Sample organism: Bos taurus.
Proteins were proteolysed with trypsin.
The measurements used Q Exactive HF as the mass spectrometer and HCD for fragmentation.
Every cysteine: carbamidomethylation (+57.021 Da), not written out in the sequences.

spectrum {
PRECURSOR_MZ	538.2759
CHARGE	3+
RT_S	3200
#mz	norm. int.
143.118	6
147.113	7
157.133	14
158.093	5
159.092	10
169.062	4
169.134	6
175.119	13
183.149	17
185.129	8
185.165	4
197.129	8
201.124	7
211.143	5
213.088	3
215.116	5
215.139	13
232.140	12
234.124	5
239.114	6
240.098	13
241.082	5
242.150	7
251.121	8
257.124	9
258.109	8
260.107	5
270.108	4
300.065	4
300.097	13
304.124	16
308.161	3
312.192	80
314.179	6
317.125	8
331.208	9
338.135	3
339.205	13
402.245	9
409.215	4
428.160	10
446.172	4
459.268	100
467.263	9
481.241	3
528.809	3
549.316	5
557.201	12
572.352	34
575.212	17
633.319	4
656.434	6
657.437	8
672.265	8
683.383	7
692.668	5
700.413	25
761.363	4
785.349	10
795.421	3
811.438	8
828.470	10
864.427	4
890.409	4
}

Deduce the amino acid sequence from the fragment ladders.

Since the precursor at m/z 538.2759 has charge 3+, its neutral mass is 1611.806 Da.

y ions in order from the C-terminus, measured from water plus a proton (19.018):
y1 175.119: +156.101 = R
y2 232.140: +57.021 = G
y3 331.208: +99.068 = V
y4 402.245: +71.037 = A
y5 459.268: +57.023 = G
y6 572.352: +113.084 = L/I
y7 700.413: +128.061 = Q
y8 828.470: +128.057 = Q
Whole peptide (MH+) minus the last y ion: 784.34 = unidentified residues

Beginning at a proton (1.007), read the b ions from the N-terminus:
b(n) 446.172: +445.165 = unidentified residues
b(n) 575.212: +129.040 = E
b(n) 672.265: +97.053 = P
b(n) 785.349: +113.084 = L/I

So far the sequence reads [445.165 Da]EPLQQLGAVGR, with masses in place of the unread parts. L stands for leucine or isoleucine, which have the same mass.

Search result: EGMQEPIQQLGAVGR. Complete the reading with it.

445.165 Da is EGMQ, whose residues add up to 445.163.
The whole peptide comes to 1611.804 Da, against 1611.806 measured.

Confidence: firm, 99%
Identified fragments:
y1-NH3: 158.09
b2-H2O: 169.06
y1: 175.12
PI-CO internal: 183.15
PI internal: 211.14
y2-NH3: 215.12
y2: 232.14
QE-H2O internal: 240.10
IQ internal: 242.15
QQ internal: 257.12
QE internal: 258.11
MQ internal: 260.11
b3-H2O: 300.10
y3-NH3: 314.18
GMQ internal: 317.13
y3: 331.21
PIQ internal: 339.21
y4: 402.25
b4-H2O: 428.16
b4: 446.17
y5: 459.27
PIQQ internal: 467.26
b5-H2O: 557.20
y6: 572.35
b5: 575.21
b6: 672.27
y7-NH3: 683.38
y7: 700.41
b7: 785.35
y8-NH3: 811.44
y8: 828.47